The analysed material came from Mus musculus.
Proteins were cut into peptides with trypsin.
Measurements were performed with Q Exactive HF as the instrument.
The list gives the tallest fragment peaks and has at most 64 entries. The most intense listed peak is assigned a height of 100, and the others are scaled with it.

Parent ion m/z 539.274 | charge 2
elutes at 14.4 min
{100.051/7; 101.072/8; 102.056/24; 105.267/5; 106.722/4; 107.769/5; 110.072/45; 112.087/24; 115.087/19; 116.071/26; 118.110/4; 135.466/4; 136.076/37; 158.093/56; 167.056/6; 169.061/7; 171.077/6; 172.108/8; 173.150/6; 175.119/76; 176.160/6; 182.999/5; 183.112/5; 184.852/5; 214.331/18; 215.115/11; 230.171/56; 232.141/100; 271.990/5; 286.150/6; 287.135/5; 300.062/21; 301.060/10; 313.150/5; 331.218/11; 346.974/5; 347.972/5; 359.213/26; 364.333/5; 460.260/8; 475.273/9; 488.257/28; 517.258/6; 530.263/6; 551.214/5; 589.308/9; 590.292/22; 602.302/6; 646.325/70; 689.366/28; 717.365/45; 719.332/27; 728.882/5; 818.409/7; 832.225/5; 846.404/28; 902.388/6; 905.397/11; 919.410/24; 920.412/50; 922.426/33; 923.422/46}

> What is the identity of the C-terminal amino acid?
Arginine, symbol R.

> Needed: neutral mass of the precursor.
It comes to 1076.533 Da, via (m/z − 1.00728) × 2.

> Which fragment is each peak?
Imm-E (102.056) | Imm-R-NH3 (112.087) | y1-NH3 (158.093) | y1 (175.119) | y2-NH3 (215.115) | whole tag (230.171) | y2 (232.141) | y6-NH3 2+ (287.135) | a1 (331.218) | b1 (359.213) | a2 (460.260) | b2 (488.257) | precursor-H2O 2+ (530.263) | b3 (589.308) | y6 (590.292) | b4 (646.325) | a5 (689.366) | b5 (717.365) | y7 (719.332) | a6 (818.409) | b6 (846.404)

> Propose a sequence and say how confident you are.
{"[+229.1629]-EETGAEGR": "99%"}

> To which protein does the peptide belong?
Acetyl-coenzyme A synthetase, cytoplasmic (Acss2, Q9QXG4), residues 18 to 25 (shared; other genes: 2).

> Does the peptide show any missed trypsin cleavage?
None.